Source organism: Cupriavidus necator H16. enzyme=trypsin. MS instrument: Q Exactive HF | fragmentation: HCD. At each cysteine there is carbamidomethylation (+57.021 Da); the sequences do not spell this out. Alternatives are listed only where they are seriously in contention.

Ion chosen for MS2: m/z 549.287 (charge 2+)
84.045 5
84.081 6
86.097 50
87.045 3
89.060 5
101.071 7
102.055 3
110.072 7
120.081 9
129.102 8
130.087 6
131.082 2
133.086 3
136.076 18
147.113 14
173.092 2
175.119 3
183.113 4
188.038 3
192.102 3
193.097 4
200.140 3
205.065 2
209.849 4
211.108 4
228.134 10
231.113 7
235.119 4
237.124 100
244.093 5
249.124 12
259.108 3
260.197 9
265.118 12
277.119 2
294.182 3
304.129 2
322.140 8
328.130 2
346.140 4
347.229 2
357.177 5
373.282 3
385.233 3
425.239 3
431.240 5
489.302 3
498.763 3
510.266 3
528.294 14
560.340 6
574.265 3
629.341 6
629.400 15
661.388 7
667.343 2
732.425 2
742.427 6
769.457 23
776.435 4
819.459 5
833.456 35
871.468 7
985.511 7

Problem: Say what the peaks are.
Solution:
147.11  y1 +K
260.20  y2 +L
373.28  y3 +I
629.40  y6 +GAQ
776.44  y7 +M[Oxidation]
833.46  y8 +G
498.76  y9++ +Y
265.12  b2 +TY
322.14  b3 +G
129.10  y1-H2O
130.09  y1-NH3
769.46  y8-CH4SO
304.13  b3-H2O
237.12  a2
205.07  int GM[Oxidation]
84.05  Q-NH3 immonium
84.08  K-NH3 immonium
86.10  L/I immonium
101.07  Q immonium
136.08  Y immonium

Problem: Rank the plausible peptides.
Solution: TYGM[Oxidation]GAQILK
Match probability: 99%
Probably mixed in: EFSATAAATVK/2 at m/z 548.29, with b2 277.12, y3 347.23, y5 489.30, y6 560.34, y7 661.39, y8 732.43, y9 819.46